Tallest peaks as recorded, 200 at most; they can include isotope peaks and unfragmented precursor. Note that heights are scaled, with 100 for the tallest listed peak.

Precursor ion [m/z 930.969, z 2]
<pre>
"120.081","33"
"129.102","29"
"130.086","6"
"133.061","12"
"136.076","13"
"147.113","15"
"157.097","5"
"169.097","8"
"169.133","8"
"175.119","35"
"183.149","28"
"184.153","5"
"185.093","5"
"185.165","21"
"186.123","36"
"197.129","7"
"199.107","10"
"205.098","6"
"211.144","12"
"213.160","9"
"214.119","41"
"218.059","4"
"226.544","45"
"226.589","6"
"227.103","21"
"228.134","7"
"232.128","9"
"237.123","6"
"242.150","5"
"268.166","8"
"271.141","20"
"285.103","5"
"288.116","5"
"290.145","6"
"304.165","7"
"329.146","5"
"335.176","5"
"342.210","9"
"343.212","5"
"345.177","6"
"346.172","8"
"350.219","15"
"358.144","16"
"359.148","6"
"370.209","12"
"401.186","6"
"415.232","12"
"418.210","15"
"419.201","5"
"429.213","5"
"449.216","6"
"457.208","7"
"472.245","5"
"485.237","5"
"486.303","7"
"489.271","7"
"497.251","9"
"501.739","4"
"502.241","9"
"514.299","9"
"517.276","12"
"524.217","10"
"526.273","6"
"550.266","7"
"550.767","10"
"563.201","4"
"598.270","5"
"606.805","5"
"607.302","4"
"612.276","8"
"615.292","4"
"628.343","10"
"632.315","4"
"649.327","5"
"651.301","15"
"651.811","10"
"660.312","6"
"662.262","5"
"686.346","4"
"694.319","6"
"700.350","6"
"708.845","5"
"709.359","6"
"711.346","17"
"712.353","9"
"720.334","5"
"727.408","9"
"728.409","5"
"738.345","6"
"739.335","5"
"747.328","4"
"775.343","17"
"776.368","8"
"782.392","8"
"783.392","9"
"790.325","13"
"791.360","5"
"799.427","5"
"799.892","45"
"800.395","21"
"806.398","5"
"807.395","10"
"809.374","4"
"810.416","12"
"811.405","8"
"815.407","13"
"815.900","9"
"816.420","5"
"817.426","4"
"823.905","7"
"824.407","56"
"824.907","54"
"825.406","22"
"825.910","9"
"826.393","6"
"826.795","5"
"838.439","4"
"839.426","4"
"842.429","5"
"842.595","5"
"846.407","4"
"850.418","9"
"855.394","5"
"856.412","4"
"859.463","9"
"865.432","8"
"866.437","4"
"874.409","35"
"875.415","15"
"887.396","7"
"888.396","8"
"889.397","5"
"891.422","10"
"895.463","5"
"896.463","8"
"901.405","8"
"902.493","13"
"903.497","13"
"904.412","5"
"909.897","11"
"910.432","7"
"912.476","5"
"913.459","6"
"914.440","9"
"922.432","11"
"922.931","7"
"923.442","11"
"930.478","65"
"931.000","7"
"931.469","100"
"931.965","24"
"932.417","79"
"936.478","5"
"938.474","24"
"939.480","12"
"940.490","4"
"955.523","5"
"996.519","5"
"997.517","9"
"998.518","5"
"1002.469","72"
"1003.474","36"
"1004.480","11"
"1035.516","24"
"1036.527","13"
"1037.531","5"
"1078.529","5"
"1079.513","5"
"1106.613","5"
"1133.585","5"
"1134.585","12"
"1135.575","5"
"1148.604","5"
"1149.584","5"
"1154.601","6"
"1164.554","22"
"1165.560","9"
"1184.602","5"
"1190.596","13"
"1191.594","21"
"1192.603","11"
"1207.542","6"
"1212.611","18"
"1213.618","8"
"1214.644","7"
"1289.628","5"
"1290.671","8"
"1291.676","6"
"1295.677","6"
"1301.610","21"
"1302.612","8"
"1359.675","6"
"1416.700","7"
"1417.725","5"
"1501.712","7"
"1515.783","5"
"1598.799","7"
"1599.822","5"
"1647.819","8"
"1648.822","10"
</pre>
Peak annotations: y1 +N 133.061 | y2 +V 232.128 | y3 +N 346.172 | y6 +FGV 649.327 | y8 +PI 859.463 | b2 +LV 213.160 | b3 +H 350.219 | b4 +M(ox) 497.251 | b5 +Y 660.312 | b6 +D 775.343 | b7 +V 874.409 | b8 +Q 1002.469 | b8++ 501.739 | b9++ +P 550.266 | b10 +I 1212.611 | b10++ 606.805 | b11 +F 1359.675 | b12 +G 1416.700 | b12++ 708.845 | b13 +V 1515.783 | b14++ +N 815.407 | y2-H2O 214.119 | y3-NH3 329.146 | y5-NH3 485.237 | y8-NH3 842.429 | y11-NH3 1184.602 | y15-H2O++ 865.432 | b6-CH4SO 711.346 | b7-CH4SO 810.416 | b7-H2O 856.412 | b8-CH4SO 938.474 | b10-CH4SO 1148.604 | b11-CH4SO 1295.677 | b14-H2O++ 806.398 | a2 185.165 | internal GVN 271.141 | internal FGV 304.165 | internal GVNV 370.209 | internal PIFG 415.232 | internal FGVN 418.210 | internal PIFGV 514.299 | internal PIFGVN 628.343 | imm(F) 120.081 | imm(Y) 136.076 | b9++ M+1 550.767 | b10++ M+1 607.302 | b6-CH4SO M+1 712.353 | b7 M+1 875.415 | b8-CH4SO M+1 939.480 | b8-CH4SO M+2 940.490 | b8 M+1 1003.474 | b8 M+2 1004.480 | b10 M+1 1213.618
Putative IDs:
1. LVHM(ox)YDVQPIFGVNVN	high
Molecular formula: C85H129N21O24S | Calculated monoisotopic mass: 1859.9240 Da | Intensity explained: 29% | Cleavages seen: 14 of 15 | Species: Fervidobacterium pennivorans | Order not shown by the fragments: L1-V2

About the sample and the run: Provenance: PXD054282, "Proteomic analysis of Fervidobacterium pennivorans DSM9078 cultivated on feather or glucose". The sample is from Fervidobacterium pennivorans DSM 9078. Conditions of this sample: strain: DSM 9078; genome: CP003260. The protein sample was treated with trypsin for digestion. Acquisition instrument: Orbitrap Exploris 480.